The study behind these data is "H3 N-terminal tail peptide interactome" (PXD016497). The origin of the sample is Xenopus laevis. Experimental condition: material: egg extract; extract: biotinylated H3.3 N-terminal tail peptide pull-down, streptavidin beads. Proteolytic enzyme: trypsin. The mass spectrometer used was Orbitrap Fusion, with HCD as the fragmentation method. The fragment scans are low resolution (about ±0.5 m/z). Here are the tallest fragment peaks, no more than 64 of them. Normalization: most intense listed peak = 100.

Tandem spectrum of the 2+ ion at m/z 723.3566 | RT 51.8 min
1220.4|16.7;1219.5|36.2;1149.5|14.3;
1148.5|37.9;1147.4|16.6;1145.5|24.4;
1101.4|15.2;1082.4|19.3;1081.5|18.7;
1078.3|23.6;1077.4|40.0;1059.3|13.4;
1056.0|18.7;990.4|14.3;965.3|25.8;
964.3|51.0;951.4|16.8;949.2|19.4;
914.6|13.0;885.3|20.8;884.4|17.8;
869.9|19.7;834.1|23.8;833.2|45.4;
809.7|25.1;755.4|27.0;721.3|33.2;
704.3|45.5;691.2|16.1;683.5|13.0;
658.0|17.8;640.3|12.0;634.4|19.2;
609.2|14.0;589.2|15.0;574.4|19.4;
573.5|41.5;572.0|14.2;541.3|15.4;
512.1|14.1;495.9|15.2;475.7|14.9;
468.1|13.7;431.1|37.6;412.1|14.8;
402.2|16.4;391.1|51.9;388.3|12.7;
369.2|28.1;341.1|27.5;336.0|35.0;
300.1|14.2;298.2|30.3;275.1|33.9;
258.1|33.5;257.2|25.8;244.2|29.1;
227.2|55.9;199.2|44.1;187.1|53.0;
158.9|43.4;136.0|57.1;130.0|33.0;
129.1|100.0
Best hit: LLAALMEDEGGNGR
Certainty: firm, 99%
Not ruled out: n/a
Modified residues: none
Calculated monoisotopic mass: 1444.6980 Da
Precursor error: +0.4 ppm
Cleavages seen: 7 of 13
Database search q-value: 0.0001
Observed mass: 1444.699 Da
Fragment assignments: 227.2 is b(2) | 964.3 is y(9) | 704.3 is y(7) | 833.2 is y(8) | 199.2 is a(2) | 1077.4 is y(10) | 1148.5 is y(11) | 1219.5 is y(12) | 298.2 is b(3) | 369.2 is b(4) | 341.1 is a(4) | 965.3 is y(9) M+1 | 834.1 is y(8) M+1 | 1078.3 is y(10) M+1 | 1082.4 is b(11)-H2O | 1220.4 is y(12) M+1 | 589.2 is y(6) | 1149.5 is y(11) M+1